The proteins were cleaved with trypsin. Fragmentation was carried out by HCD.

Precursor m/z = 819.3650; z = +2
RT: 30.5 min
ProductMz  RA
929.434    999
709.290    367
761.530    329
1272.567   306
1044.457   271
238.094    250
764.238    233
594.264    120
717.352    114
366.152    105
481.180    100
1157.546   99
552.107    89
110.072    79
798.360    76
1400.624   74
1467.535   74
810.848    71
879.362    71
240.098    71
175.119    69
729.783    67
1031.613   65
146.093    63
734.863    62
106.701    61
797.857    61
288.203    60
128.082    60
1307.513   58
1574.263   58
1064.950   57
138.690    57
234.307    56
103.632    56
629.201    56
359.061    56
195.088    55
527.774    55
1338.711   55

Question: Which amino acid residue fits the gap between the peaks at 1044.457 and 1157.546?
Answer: A residue mass of 113.084, that of leucine or isoleucine (L/I), matches the observed gap of 113.089.

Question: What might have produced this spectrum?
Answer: [+43.0058]-GHQDLDPDNEGELR - secure

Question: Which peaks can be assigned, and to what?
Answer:
175.12 → y1
288.20 → y2
717.35 → y6
929.43 → y8
1044.46 → y9
1157.55 → y10
1272.57 → y11
1400.62 → y12
238.09 → b2
366.15 → b3
481.18 → b4
594.26 → b5
709.29 → b6
810.85 → p-NH3++
110.07 → immonium H

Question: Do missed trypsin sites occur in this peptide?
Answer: None were missed.

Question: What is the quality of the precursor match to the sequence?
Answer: The theoretical value, m/z 819.3611, yields a relative error of +4.7 ppm.